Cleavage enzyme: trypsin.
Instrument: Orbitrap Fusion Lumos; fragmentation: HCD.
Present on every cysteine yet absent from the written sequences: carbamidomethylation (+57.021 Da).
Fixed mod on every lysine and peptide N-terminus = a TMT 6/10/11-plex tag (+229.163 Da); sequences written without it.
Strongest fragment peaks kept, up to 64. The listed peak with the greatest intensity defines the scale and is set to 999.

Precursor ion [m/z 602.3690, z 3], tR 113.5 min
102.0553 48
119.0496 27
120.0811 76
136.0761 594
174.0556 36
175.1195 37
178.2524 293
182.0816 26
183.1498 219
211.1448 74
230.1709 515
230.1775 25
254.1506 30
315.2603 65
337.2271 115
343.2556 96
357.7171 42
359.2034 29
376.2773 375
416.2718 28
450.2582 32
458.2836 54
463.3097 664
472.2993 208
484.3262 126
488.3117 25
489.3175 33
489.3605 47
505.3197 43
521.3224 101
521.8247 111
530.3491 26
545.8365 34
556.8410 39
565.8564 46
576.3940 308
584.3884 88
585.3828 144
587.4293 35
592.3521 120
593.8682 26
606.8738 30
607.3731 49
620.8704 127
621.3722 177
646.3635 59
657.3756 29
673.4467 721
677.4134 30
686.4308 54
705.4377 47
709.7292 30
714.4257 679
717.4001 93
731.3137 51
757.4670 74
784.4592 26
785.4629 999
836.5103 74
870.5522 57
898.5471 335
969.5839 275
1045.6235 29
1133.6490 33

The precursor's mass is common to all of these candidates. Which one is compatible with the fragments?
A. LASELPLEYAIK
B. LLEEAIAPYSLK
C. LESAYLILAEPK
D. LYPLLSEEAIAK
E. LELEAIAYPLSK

Choice E (LELEAIAYPLSK). Totals of matched b and y ions: 3 for A, 10 for B, 3 for C, 3 for D and 13 for E.

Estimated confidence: confident, 99%
Labelled peaks:
102.0553,imm E
136.0761,imm Y
183.1498,internal-PL-CO
211.1448,internal-PL
230.1709,cleaved tag
315.2603,a1+
337.2271,y4++
343.2556,b1+
376.2773,y1+
463.3097,y2+
472.2993,b2+
576.3940,y3+
585.3828,b3+
673.4467,y4+
686.4308,a4+
714.4257,b4+
757.4670,a5+
785.4629,b5+
836.5103,y5+
870.5522,a6+
898.5471,b6+
969.5839,b7+